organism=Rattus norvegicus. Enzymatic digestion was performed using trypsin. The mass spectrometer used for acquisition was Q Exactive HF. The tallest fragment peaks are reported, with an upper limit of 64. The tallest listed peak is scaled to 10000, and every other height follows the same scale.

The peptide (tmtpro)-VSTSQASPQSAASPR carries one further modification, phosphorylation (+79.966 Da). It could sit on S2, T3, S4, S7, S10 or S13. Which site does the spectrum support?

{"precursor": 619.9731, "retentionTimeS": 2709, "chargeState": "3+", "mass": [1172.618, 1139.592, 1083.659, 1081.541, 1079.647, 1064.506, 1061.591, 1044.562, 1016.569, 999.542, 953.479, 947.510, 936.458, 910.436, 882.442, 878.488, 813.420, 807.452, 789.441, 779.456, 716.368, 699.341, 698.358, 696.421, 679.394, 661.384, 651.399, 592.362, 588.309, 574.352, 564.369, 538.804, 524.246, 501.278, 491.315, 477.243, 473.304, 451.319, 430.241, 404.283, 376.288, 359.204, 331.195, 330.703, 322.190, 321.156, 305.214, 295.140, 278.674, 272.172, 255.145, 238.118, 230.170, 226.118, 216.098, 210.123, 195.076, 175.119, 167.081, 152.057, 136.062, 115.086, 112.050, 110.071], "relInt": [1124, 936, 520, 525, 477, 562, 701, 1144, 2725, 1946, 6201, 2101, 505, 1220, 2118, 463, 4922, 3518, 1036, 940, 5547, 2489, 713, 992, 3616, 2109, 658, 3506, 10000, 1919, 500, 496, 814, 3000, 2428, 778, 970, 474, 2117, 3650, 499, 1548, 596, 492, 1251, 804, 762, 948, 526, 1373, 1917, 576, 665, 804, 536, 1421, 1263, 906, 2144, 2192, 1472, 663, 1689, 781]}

b4 at 679.394, b5 at 807.452 and b6 at 878.488 will fit S7 but will not fit S4. y6 at 588.309, y7 at 716.368 and y8 at 813.420 can be matched with the modification on S7, but not with it on S10. Evidence: b3 at 592.362, b4 at 679.394 and b5 at 807.452. Fits S7. Does not fit T3. The site of modification is S7; the peptide is (tmtpro)-VSTSQAS(ph)PQSAASPR.

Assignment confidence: near certain
What each peak is: y1 = 175.119, y2 = 272.172, y3 = 359.204, y4 = 430.241, y5 = 501.278, y6 = 588.309, y7 = 716.368, y8 = 813.420, b1 = 404.283, b2 = 491.315, b3 = 592.362, b4 = 679.394, b5 = 807.452, b6 = 878.488, y2-NH3 = 255.145, y7-H2O = 698.358, y7-NH3 = 699.341, y9-H3PO4 = 882.442, y10-H3PO4 = 953.479, y10-H3PO4^2+ = 477.243, y11-H3PO4 = 1081.541, b2-H2O = 473.304, b3-H2O = 574.352, b4-H2O = 661.384, b5-H2O = 789.441, b7-H3PO4 = 947.510, b8-H3PO4 = 1044.562, b9-H3PO4 = 1172.618, a1 = 376.288, a3 = 564.369, a4 = 651.399, a5 = 779.456, int SQ = 216.098, int PQ = 226.118, whole tag = 305.214